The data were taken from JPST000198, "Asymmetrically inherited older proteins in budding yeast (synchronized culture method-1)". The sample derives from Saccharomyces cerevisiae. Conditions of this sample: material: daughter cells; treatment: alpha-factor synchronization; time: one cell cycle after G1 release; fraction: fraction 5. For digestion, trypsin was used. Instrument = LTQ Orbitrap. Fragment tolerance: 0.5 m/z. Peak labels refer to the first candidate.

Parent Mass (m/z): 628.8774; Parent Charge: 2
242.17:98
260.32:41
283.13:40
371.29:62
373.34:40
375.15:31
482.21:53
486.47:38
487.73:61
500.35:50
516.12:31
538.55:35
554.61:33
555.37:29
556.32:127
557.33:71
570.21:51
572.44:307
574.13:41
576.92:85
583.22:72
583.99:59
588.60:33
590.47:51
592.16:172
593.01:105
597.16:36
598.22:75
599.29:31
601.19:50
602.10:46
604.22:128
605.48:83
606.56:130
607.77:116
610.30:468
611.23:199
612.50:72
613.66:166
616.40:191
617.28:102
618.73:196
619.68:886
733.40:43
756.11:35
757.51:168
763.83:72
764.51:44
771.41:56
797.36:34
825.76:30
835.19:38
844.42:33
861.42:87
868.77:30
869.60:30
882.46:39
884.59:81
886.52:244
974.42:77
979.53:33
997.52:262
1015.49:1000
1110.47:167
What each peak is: 260.32 is y2+ | 373.34 is y3+ | 486.47 is y4+ | 757.51 is y7+ | 886.52 is y8+ | 1015.49 is y9+ | 572.44 is y10++ | 242.17 is b2+ | 371.29 is b3+ | 500.35 is b4+ | 771.41 is b7+ | 884.59 is b8+ | 997.52 is b9+ | 482.21 is b4-H2O+ | 979.53 is b9-H2O+ | 619.68 is precursor-H2O++
Peptide: LKEEEAALLIK
How sure: secure, 99%
Next best: n/a
Molecular formula: C57H101N13O18
Error: +1.2 ppm
Bond coverage: 7 of 10
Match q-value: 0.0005
From protein: Protein ESC2 (ESC2, Q06340)
Residues: 308-318
Protein's organism: Saccharomyces cerevisiae
Residues whose order the peaks leave open: E5-A7, I10-K11